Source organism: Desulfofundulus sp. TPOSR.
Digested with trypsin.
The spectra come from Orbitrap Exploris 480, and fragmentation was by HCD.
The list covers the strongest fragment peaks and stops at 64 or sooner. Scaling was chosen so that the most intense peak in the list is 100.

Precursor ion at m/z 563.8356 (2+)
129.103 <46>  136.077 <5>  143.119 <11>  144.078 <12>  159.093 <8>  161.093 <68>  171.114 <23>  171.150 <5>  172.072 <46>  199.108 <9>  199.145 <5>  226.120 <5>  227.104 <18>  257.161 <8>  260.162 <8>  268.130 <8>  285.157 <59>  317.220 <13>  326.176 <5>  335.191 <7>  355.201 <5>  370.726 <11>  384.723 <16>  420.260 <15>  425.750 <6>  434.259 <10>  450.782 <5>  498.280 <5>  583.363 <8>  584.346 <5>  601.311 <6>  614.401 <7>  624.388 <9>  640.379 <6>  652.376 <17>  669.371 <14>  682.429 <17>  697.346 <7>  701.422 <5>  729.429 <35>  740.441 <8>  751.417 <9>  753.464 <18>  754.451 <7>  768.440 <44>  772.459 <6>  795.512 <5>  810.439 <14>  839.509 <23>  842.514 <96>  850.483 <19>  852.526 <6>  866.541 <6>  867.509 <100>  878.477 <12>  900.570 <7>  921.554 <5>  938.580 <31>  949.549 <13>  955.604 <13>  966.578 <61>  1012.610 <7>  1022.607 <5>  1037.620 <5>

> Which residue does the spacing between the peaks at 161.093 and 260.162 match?
A difference of 99.069 is observed; it matches valine (V), residue mass 99.068.

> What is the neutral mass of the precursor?
1125.657 Da, found by subtracting 1.00728 from the m/z and multiplying the difference by 2.

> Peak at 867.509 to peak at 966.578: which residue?
Taking the difference yields 99.069, in agreement with valine (V), residue mass 99.068.

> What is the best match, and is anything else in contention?
NGLIDRVVVAA
Confidence: confident

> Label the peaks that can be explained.
143.119 (GL-CO internal), 144.078 (a2), 161.093 (y2), 171.114 (GL internal), 171.150 (VV-CO internal), 172.072 (b2), 199.145 (VV internal), 257.161 (a3), 260.162 (y3), 268.130 (b3-NH3), 285.157 (b3), 335.191 (b6++), 384.723 (b7++), 425.750 (b8-NH3++), 434.259 (b8++), 614.401 (y6), 669.371 (b6), 729.429 (y7), 740.441 (a7), 751.417 (b7-NH3), 768.440 (b7), 839.509 (a8), 842.514 (y8), 850.483 (b8-NH3), 867.509 (b8), 938.580 (y9-NH3), 949.549 (b9-NH3), 955.604 (y9), 966.578 (b9), 1037.620 (b10)

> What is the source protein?
4Fe-4S dicluster domain-containing protein (GFC01_12465, A0A6N7ISM0, Desulfofundulus thermobenzoicus), residues 58 to 68 (not unique: other genes encoding it, 1).

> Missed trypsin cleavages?
1 skipped, after R6.

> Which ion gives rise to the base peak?
Ion b8 is the peak at m/z 867.509: the first 8 residues (NGLIDRVV), charge 1+.

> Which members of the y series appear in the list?
y2, y3, y6, y7, y8 and y9.